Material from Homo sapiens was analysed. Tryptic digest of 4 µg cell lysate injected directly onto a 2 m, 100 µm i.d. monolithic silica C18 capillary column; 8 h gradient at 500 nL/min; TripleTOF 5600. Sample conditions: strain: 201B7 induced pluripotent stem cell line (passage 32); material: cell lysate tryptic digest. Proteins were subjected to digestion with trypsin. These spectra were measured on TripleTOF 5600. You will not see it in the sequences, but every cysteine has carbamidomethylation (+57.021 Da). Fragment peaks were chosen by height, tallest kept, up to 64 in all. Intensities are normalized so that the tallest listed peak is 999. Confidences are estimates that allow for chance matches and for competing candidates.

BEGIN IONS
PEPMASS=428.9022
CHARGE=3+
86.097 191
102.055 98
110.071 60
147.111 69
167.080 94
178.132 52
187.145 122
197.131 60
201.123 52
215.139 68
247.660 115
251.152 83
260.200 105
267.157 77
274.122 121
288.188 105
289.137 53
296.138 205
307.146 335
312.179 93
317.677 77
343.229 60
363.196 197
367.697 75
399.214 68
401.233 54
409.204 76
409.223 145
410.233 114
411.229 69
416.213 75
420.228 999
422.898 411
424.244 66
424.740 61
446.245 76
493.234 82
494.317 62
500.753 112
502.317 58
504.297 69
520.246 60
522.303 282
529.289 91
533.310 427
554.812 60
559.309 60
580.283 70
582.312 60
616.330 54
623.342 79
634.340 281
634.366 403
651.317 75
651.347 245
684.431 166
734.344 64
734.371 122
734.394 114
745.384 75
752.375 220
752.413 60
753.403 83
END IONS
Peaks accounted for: 147.11 y1, 307.15 y2, 420.23 y3, 533.31 y4, 267.16 y4++, 634.37 y5, 317.68 y5++, 296.14 b3, 409.22 b4, 522.30 b5, 651.35 b6, 745.38 y6-H2O, 554.81 y9-H2O++, 504.30 b5-H2O, 734.39 b7-H2O, 367.70 b7-H2O++, 424.24 b8-H2O++, 422.90 precursor-H2O+++, 187.15 int(TL-CO), 215.14 int(TL), 251.15 int(HL), 274.12 int(LC), 86.10 imm(L/I), 102.06 imm(E), 110.07 imm(H)
Proposed peptide: ASHLLETLLCK
Confidence in the match: 99%
Modified residues: only the fixed ones
Error: -4.7 ppm
Share of listed intensity explained: 59%
Bond coverage: 8 of 10
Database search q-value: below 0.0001
Protein's organism: Homo sapiens